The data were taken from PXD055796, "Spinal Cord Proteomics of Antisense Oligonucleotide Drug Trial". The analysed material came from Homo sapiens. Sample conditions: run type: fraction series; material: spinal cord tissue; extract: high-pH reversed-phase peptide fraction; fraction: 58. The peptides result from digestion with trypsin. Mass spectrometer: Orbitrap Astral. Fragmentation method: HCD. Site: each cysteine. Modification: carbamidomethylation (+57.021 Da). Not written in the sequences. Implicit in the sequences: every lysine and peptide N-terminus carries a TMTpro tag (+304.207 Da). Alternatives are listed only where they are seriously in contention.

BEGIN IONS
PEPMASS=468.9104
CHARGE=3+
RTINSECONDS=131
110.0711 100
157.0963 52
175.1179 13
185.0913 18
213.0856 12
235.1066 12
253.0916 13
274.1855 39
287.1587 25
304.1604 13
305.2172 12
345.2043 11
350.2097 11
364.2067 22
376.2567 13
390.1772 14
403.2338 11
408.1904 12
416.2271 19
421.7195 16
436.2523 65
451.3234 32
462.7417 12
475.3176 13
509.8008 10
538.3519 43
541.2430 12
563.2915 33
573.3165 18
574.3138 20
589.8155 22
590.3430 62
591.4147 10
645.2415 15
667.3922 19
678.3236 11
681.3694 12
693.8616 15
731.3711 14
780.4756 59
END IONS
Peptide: GLDHDFGPSR (99%)
Modified residues: only the fixed ones
Formula: C55[13C]7H94N16[15N]2O19
Precursor mass error: -1.7 ppm
Intensity explained: 32%
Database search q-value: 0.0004
Protein match: Tight junction protein 2 (TJP2, Q9UDY2)
Protein's organism: Homo sapiens
Neutral mass: 1403.709 Da
Annotated peaks: y1+ 175.1179 | y4+ 416.2271 | y5+ 563.2915 | y6+ 678.3236 | y7++ 408.1904 | b2+ 475.3176 | b3+ 590.3430 | b4++ 364.2067 | b5++ 421.7195 | imm(H) 110.0711